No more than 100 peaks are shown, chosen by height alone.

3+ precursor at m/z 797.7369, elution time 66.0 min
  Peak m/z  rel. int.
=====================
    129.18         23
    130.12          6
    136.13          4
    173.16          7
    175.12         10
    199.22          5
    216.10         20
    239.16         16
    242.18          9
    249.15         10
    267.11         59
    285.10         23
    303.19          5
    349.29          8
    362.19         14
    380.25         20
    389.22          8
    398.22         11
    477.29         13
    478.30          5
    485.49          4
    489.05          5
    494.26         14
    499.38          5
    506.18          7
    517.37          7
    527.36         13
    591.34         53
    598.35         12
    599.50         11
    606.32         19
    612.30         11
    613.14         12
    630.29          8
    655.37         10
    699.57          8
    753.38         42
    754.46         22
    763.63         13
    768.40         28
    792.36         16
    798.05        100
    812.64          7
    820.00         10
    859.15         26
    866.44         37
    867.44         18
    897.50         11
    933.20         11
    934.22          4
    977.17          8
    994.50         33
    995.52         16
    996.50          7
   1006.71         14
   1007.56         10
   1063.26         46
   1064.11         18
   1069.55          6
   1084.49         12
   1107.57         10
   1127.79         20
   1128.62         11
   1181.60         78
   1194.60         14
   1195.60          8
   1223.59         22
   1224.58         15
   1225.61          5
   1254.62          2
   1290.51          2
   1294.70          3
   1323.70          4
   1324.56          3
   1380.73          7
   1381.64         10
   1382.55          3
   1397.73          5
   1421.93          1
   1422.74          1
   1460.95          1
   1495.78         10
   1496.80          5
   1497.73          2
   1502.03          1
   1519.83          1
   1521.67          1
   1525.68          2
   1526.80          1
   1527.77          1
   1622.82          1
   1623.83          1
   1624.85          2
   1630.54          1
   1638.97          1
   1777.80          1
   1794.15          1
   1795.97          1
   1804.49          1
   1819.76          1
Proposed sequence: HELFAGIKDGESLQLFEQSSR (0.99)
Matched intensity: 49% | From protein: Phenylalanine--tRNA ligase, mitochondrial (FARS2, O95363) | Position in protein: 203-223 | Organism: Homo sapiens | Measured neutral mass: 2390.189 Da
Fragment assignments: y1 (175.12); a2 or y4(2+) (239.16); b2-18 (249.15); b2 (267.11); y3 (349.29); b3-18 (362.19); b3 (380.25); y4 (477.29); y4 M+1 (478.30); b9(2+) (506.18); b4 (527.36); y5 (606.32); b6 (655.37); b13(2+) (699.57); y6 (753.38); y6 M+1 (754.46); b14(2+) (763.63); b7 (768.40); y14(2+) (812.64); b15(2+) (820.00); y7 (866.44); y7 M+1 (867.44); y16(2+) (897.50); y17(2+) (933.20); y8 (994.50); y8 M+1 (995.52); y18(2+) (1006.71); y19(2+) (1063.26); y9 (1107.57); y20(2+) (1127.79); y10 (1194.60); y10 M+1 (1195.60); y11 (1323.70); y11 M+1 (1324.56); y12 (1380.73); b13 (1397.73); y13 (1495.78); y13 M+1 (1496.80); b14 (1525.68); b14 M+1 (1526.80); y14 (1623.83)

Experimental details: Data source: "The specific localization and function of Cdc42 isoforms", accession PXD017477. The sample comes from Homo sapiens. The sample: strain: HEK; material: cell lysate; extract: GFP-Trap immunoprecipitation, on-bead trypsin/LysC digest; time: 2 days after transfection. Enzyme used for proteolysis: trypsin. The peptide ions were fragmented by HCD; the mass spectrometer was Orbitrap Fusion. Expect fragment mass errors of up to 0.5 m/z.